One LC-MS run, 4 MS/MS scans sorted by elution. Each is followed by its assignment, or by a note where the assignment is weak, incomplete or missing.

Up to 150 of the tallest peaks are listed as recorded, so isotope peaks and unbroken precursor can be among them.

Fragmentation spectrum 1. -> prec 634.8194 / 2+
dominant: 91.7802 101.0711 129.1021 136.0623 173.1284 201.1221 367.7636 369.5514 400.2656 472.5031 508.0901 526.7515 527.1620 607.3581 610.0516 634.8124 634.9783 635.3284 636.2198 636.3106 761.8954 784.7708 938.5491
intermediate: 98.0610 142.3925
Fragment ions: 607.3581: y5, 129.1021: y1-H2O, 101.0711: imm. Q
What it could be: {"KQEM[Oxidation]EAFNKK": "weak"}
Neutral mass: 1267.624 Da

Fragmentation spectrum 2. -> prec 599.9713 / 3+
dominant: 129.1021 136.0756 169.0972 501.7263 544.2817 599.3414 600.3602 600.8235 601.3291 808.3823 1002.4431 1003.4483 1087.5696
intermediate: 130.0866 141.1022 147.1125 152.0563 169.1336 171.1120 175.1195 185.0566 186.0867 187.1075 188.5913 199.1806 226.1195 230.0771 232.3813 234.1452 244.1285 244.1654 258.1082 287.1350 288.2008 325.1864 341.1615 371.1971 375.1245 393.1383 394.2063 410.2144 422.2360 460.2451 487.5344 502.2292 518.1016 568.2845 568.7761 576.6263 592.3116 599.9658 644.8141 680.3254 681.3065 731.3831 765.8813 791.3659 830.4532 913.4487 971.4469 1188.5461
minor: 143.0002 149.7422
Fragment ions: 147.1125: y1, 681.3065: y7, 1002.4431: y10, 501.7263: y10++, 1188.5461: y12, 765.8813: y16++, 169.0972: b2, 325.1864: b4, 129.1021: y1-H2O, 130.0866: y1-NH3, 244.1285: y2-H2O, 394.2063: b5-H2O, 141.1022: a2, 599.9658: precursor+++, 502.2292: y10++ isotope, 1003.4483: y10 isotope
What it could be: {"APVGSVVSVPSHSSASSDK": "strong"}
Elemental formula: C75H124N22O29
Theoretical neutral mass: 1796.8905 Da
Error: +0.9 ppm
Organism: Mus musculus
Neutral mass: 1796.892 Da

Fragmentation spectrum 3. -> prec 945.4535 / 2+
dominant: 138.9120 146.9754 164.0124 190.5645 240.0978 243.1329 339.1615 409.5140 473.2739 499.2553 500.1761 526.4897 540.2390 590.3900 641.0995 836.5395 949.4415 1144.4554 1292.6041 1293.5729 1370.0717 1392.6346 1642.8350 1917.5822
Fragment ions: 949.4415: y8, 1292.6041: y11, 243.1329: b2, 499.2553: b4
What it could be: {"LEQQVDDLESSLEQEK": "strong"}
Elemental formula: C78H128N20O34
Theoretical neutral mass: 1888.8902 Da
Error: +1.2 ppm
Organism: Mus musculus
Neutral mass: 1888.892 Da

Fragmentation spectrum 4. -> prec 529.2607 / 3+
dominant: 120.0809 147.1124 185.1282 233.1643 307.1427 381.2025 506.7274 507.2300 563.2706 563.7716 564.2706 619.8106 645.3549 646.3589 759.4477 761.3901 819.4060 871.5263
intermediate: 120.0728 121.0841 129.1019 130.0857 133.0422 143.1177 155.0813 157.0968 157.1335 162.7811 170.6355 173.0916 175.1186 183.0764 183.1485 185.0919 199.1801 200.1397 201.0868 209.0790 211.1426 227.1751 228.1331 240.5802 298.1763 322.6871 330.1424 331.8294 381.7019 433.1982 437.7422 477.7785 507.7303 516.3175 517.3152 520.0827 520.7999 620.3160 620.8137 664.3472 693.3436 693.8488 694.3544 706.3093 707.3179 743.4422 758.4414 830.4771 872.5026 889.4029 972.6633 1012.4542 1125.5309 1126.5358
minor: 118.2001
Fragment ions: 147.1124: y1, 307.1427: y2, 433.1982: y7++, 1012.4542: y8, 506.7274: y8++, 1125.5309: y9, 563.2706: y9++, 619.8106: y10++, 693.3436: y11++, 201.0868: b2, 129.1019: y1-H2O, 130.0857: y1-NH3, 183.0764: b2-H2O, 330.1424: b3-H2O, 173.0916: a2, 199.1801: int(LL-CO), 227.1751: int(LL), 120.0809: imm. F, 133.0422: imm. C(cam), 121.0841: imm. F isotope, 507.2300: y8++ isotope, 507.7303: y8++ 2nd isotope, 563.7716: y9++ isotope, 564.2706: y9++ 2nd isotope, 620.3160: y10++ isotope, 620.8137: y10++ 2nd isotope, 693.8488: y11++ isotope, 694.3544: y11++ 2nd isotope, 1126.5358: y9 isotope
What it could be: {"EAFLLFDRTGEC[Carbamidomethyl]K": "very strong"}
Elemental formula: C70H108N18O22S
Theoretical neutral mass: 1584.7606 Da
Error: -0.2 ppm
Organism: Mus musculus
Neutral mass: 1584.760 Da

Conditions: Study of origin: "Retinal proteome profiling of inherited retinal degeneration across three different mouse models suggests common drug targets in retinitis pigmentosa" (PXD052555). The biological material was derived from Mus musculus. Conditions of this sample: material: retina; genotype: Pde6b rd10 homozygous; health: retinitis pigmentosa model; time: postnatal day 38; setting: dark rearing to postnatal day 28, then cyclic light rearing for 9 days; sex: female. Protease used: trypsin. Instrument used: Q Exactive. Fragmentation used: HCD.